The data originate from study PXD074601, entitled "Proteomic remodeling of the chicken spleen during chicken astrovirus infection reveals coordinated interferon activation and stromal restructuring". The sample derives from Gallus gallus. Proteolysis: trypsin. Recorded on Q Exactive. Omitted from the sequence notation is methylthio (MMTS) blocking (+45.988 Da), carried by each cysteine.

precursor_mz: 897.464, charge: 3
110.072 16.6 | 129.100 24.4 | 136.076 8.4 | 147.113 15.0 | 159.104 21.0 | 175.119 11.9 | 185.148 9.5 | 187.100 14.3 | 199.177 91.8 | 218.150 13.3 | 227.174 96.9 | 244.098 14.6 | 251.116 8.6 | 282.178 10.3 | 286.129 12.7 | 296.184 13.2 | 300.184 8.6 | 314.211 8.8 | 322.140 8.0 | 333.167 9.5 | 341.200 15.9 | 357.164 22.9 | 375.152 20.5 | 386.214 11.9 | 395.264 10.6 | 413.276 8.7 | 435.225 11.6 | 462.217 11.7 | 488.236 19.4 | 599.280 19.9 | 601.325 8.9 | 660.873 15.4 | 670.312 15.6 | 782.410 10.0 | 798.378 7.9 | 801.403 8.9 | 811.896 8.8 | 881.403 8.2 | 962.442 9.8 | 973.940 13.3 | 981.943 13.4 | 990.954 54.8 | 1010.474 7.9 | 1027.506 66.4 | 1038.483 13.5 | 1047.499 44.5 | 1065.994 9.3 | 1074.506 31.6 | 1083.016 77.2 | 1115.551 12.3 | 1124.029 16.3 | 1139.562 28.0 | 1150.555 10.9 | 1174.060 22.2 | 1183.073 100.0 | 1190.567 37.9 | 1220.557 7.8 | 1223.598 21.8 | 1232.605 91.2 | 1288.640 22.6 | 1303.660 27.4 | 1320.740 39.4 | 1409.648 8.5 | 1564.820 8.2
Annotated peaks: [(147.11, "y1 +K"), (218.15, "y2 +A"), (462.22, "y4 +ED"), (599.28, "y5 +H"), (670.31, "y6 +A"), (798.38, "y7 +Q"), (962.44, "y17^2"), (990.95, "y18^2 +G"), (1047.50, "y19^2 +L"), (1083.02, "y20^2 +A"), (1139.56, "y21^2 +L"), (1183.07, "y22^2 +S"), (1232.61, "y23^2 +V"), (227.17, "b2 +LL"), (413.28, "b4 +VS"), (1564.82, "b15"), (881.40, "y8-H2O"), (981.94, "y18-H2O^2"), (1038.48, "y19-H2O^2"), (1074.51, "y20-NH3^2"), (1174.06, "y22-H2O^2"), (1223.60, "y23-H2O^2"), (395.26, "b4-H2O"), (1320.74, "b13-H2O"), (660.87, "b13-H2O^2"), (199.18, "a2"), (110.07, "imm H")]
Putative peptide: LLVSLALGNRDEGPENLTQAHEDAK
P(correct): 0.50
Alternative assignments: ILVSLALGNRDEGPENLTQAHEDAK 0.50
Measured neutral mass: 2689.370 Da